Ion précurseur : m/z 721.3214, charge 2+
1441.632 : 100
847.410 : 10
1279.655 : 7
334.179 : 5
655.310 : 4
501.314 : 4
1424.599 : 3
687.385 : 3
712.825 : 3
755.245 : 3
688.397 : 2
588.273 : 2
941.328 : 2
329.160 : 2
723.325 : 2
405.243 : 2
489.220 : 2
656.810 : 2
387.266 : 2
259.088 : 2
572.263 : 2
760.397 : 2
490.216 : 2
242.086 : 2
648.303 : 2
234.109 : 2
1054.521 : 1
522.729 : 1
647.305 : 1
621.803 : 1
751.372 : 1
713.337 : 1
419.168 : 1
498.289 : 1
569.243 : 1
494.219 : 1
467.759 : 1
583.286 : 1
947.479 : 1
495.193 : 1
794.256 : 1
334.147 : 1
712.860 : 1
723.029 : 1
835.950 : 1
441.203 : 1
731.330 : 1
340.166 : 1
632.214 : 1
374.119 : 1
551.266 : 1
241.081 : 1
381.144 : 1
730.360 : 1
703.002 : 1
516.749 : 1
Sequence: (ac)-SEEDDHWNLVR (confidence 90%)
Modifications: acetylation on the N-terminus
Elemental formula: C61H88N18O23
Calculated mass: 1440.6270 Da
Precursor mass error: +0.9 ppm
Bonds covered: 6 of 10
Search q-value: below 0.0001
Protein: Autophagy-related protein 39 (ATG39, Q06159)
Residues: 2-12
Protein's organism: Saccharomyces cerevisiae
Neutral mass: 1440.628 Da
Assigned peaks:
m/z 241.081: b2-H2O
m/z 259.088: b2
m/z 387.266: y3
m/z 501.314: y4
m/z 656.810: y10 2+
m/z 687.385: y5
m/z 755.245: b6
m/z 941.328: b7
m/z 1054.521: y8
m/z 1441.632: precursor

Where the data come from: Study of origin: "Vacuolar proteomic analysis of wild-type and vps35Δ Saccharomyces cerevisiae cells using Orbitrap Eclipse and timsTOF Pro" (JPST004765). Origin (species): Saccharomyces cerevisiae. The sample: strain: BY4741; material: isolated vacuoles; genotype: wild type; time: stationary phase. Digestion was done with trypsin.